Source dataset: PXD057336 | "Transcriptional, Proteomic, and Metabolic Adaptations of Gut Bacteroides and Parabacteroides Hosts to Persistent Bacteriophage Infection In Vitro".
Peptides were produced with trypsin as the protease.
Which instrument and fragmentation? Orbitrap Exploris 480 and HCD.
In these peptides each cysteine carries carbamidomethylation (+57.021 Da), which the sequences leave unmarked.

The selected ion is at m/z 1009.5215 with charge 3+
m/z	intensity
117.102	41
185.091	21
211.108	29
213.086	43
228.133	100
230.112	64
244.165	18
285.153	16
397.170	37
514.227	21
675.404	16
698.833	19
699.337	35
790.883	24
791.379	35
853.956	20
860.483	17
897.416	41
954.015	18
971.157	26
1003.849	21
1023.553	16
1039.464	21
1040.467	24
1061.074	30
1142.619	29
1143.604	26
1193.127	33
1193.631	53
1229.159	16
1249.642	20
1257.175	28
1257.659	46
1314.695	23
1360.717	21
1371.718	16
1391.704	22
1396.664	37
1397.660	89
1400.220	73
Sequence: VQGNDGATYTLTVAANGKELYANGTSLVAK
Probability: 90%
Close rivals: none
Molecular formula: C131H212N36O46; Monoisotopic mass: 3025.5356 Da; Explained intensity: 53%; Backbone bonds with an ion: 13 of 29; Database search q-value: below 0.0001; Observed mass: 3025.543 Da; Residues whose order the peaks leave open: V1-Q2, G6-A7, T10-L11, T12-V13, A15-L20, A22-N23, G24-K30
Assigned peaks:
m/z 211.108: b2-NH3
m/z 228.133: b2
m/z 230.112: GAT internal
m/z 285.153: b3
m/z 514.227: b5
m/z 675.404: y7
m/z 853.956: y17^2+
m/z 860.483: y9
m/z 954.015: y19^2+
m/z 1003.849: prec-NH3^3+
m/z 1023.553: y10
m/z 1061.074: y21^2+
m/z 1142.619: y22^2+
m/z 1193.127: y23^2+
m/z 1193.631: y23^2+ iso1
m/z 1257.175: y25^2+
m/z 1314.695: y26^2+
m/z 1371.718: y27^2+
m/z 1391.704: b14
m/z 1396.664: b28-NH3^2+
m/z 1400.220: y28^2+